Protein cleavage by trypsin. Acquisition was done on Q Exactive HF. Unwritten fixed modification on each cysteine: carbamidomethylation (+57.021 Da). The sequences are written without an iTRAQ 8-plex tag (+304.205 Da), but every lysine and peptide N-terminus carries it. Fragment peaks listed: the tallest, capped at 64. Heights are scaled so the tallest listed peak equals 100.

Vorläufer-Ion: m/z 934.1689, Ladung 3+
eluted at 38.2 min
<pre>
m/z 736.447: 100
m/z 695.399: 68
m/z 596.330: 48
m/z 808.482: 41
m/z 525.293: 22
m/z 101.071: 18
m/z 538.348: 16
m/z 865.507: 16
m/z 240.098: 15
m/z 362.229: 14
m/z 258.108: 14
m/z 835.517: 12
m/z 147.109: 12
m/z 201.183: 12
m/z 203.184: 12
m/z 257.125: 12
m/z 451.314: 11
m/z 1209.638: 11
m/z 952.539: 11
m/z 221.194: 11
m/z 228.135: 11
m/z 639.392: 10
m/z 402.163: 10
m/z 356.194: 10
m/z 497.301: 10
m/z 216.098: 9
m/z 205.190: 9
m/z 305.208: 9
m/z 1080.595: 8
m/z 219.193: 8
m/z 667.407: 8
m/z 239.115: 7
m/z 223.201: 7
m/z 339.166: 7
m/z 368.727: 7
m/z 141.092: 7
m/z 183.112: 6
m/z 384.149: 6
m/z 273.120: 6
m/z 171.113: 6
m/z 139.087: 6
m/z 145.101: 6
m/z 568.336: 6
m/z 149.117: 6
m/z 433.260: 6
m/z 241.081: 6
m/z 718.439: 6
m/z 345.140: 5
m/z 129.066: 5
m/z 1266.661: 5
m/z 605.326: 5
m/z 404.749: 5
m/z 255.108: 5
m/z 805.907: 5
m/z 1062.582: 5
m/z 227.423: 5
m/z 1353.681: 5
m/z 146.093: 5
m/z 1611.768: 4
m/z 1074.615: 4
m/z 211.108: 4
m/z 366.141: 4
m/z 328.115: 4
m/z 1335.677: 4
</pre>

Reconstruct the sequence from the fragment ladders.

Precursor at m/z 934.1689 and 3+, hence neutral mass 2799.485 Da.

For the y series, read from the C-terminus and start from water plus a proton (19.018):
y1 451.314: +432.296 = K(+304.21)
y2 538.348: +87.034 = S
y3 639.392: +101.044 = T
y4 736.447: +97.055 = P
y5 835.517: +99.070 = V
What remains between the final y ion and the whole peptide (MH+)? 1964.98 = residues left unassigned

b ions in order from the N-terminus, measured from a proton (1.007):
b1 362.229: +361.222 = G with the terminal +304.21
b2 525.293: +163.064 = Y
b3 596.330: +71.037 = A
b4 695.399: +99.069 = V
b5 808.482: +113.083 = L/I
b6 865.507: +57.025 = G
b7 952.539: +87.032 = S
b8 1080.595: +128.056 = Q
b9 1209.638: +129.043 = E
b10 1266.661: +57.023 = G
b11 1353.681: +87.020 = S

Across the two ladders, b 1353.681 to the complement of y 835.517: 612.30 = residues left unassigned

So far the sequence reads GYAVLGSQEGS{612.30}VPTSK, with masses in place of the unread parts. Each L may be isoleucine.

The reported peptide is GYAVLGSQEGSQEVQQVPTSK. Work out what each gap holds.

- QEVQQ: calculated 612.287, observed 612.30
Calculated mass 2799.486 Da; observed 2799.485 Da.

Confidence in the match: almost certain
Peak identities: y4 (736.447) | b4 (695.399) | b3 (596.330) | b5 (808.482) | b2 (525.293) | Imm-Q (101.071) | y2 (538.348) | b6 (865.507) | QE-H2O internal (240.098) | b1 (362.229) | QE internal (258.108) | y5 (835.517) | QQ internal (257.125) | y1 (451.314) | b9 (1209.638) | b7 (952.539) | VQ internal (228.135) | y3 (639.392) | a2 (497.301) | SQ internal (216.098) | tag ion (305.208) | b8 (1080.595) | a4 (667.407) | y4²⁺ (368.727) | GSQ internal (273.120) | AV internal (171.113) | a3 (568.336) | y4-H2O (718.439) | SQE internal (345.140) | b10 (1266.661) | GSQ-H2O internal (255.108) | b8-H2O (1062.582) | b11 (1353.681) | y7-NH3 (1074.615) | b11-H2O (1335.677)